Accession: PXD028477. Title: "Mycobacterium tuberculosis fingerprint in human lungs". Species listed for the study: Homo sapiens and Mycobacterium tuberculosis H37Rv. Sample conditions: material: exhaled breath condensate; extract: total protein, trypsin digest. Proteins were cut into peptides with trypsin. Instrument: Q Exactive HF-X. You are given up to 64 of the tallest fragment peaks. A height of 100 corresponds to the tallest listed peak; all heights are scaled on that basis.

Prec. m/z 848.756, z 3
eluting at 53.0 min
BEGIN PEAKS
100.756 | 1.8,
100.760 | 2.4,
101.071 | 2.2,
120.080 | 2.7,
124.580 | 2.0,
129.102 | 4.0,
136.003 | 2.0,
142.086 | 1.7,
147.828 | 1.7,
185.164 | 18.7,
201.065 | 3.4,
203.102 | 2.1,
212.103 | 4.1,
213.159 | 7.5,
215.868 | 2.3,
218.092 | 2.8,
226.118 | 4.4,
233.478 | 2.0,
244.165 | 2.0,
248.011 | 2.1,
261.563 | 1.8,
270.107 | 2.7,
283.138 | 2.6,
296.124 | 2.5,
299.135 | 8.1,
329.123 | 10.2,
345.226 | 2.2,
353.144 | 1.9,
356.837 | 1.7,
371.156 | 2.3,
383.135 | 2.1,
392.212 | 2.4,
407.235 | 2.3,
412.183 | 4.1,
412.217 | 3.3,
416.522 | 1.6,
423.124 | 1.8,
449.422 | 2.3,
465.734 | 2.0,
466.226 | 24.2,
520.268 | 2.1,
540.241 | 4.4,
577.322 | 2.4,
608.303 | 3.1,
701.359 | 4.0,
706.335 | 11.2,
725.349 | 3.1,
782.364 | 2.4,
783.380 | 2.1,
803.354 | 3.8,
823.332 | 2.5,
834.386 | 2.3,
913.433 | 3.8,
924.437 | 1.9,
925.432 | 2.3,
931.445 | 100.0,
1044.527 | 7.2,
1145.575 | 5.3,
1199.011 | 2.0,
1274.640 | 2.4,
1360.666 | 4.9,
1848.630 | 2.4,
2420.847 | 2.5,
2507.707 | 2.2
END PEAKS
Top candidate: MLWQAAGPDTISGATIPQGEQSTGK, strong, 90%
Formula: C109H174N30O38S; Calculated mass: 2543.2326 Da; Intensity explained: 57%; Bond coverage: 8 of 24; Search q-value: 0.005; Protein's organism: Mycobacterium tuberculosis; Order taken from the database: M1-I11, S12-A14, G19-E20, S22-K25
Labelled peaks:
BEGIN PEAKS
100.756 | 1.8 "?",
100.760 | 2.4 "?",
101.071 | 2.2 "immonium Q",
120.080 | 2.7 "?",
124.580 | 2.0 "?",
129.102 | 4.0 "y(1)-H2O",
136.003 | 2.0 "?",
142.086 | 1.7 "?",
147.828 | 1.7 "?",
185.164 | 18.7 "?",
201.065 | 3.4 "?",
203.102 | 2.1 "?",
212.103 | 4.1 "?",
213.159 | 7.5 "?",
215.868 | 2.3 "?",
218.092 | 2.8 "?",
226.118 | 4.4 "internal PQ",
233.478 | 2.0 "?",
244.165 | 2.0 "?",
248.011 | 2.1 "?",
261.563 | 1.8 "?",
270.107 | 2.7 "internal GPD",
283.138 | 2.6 "internal PQG",
296.124 | 2.5 "?",
299.135 | 8.1 "?",
329.123 | 10.2 "?",
345.226 | 2.2 "?",
353.144 | 1.9 "?",
356.837 | 1.7 "?",
371.156 | 2.3 "internal GPDT",
383.135 | 2.1 "?",
392.212 | 2.4 "y(4)",
407.235 | 2.3 "?",
412.183 | 4.1 "internal PQGE",
412.217 | 3.3 "?",
416.522 | 1.6 "?",
423.124 | 1.8 "?",
449.422 | 2.3 "?",
465.734 | 2.0 "?",
466.226 | 24.2 "y(9)^2",
520.268 | 2.1 "y(5)",
540.241 | 4.4 "internal PQGEQ",
577.322 | 2.4 "?",
608.303 | 3.1 "?",
701.359 | 4.0 "?",
706.335 | 11.2 "y(7)",
725.349 | 3.1 "?",
782.364 | 2.4 "?",
783.380 | 2.1 "?",
803.354 | 3.8 "?",
823.332 | 2.5 "?",
834.386 | 2.3 "y(8)",
913.433 | 3.8 "y(9)-H2O",
924.437 | 1.9 "?",
925.432 | 2.3 "?",
931.445 | 100.0 "y(9)",
1044.527 | 7.2 "y(10)",
1145.575 | 5.3 "y(11)",
1199.011 | 2.0 "?",
1274.640 | 2.4 "?",
1360.666 | 4.9 "y(14)",
1848.630 | 2.4 "?",
2420.847 | 2.5 "?",
2507.707 | 2.2 "?"
END PEAKS